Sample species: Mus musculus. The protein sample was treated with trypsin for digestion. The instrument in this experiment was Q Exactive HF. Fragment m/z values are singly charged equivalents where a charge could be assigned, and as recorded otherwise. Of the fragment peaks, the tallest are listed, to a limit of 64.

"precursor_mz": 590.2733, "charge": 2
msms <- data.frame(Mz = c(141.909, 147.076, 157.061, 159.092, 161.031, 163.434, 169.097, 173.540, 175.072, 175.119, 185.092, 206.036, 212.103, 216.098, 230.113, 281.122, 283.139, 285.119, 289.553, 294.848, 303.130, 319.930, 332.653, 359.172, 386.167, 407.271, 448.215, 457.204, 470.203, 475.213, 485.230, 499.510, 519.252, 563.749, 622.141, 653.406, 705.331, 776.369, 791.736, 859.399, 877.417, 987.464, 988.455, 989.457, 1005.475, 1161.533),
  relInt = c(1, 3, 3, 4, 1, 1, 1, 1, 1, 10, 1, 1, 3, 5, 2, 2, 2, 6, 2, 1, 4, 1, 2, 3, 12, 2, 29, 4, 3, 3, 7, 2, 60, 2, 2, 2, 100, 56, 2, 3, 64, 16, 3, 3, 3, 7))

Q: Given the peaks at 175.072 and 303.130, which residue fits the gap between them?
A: The gap equals 128.058 and corresponds to glutamine (Q), which has a residue mass of 128.059.

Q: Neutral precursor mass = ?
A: 1178.532 Da [(m/z − 1.00728) × 2].

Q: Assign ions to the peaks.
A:
175.12,y1 +R
448.22,y4 +GSE
519.25,y5 +A
705.33,y6 +W
776.37,y7 +A
877.42,y8 +T
1005.48,y9 +Q
175.07,b2 +SS
303.13,b3 +Q
475.21,b5 +TA
859.40,y8-H2O
987.46,y9-H2O
988.46,y9-NH3
157.06,b2-H2O
285.12,b3-H2O
386.17,b4-H2O
457.20,b5-H2O
147.08,a2
212.10,internal-QT-H2O
216.10,internal-SQ
230.11,internal-QT
359.17,internal-TAW
159.09,imm W
989.46,y9-NH3 M+1

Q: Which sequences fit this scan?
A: SSQTAWAGSER (confidence 99%)

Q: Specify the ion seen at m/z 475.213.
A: m/z 475.213 represents b5, namely the first 5 residues (SSQTA), charge 1+.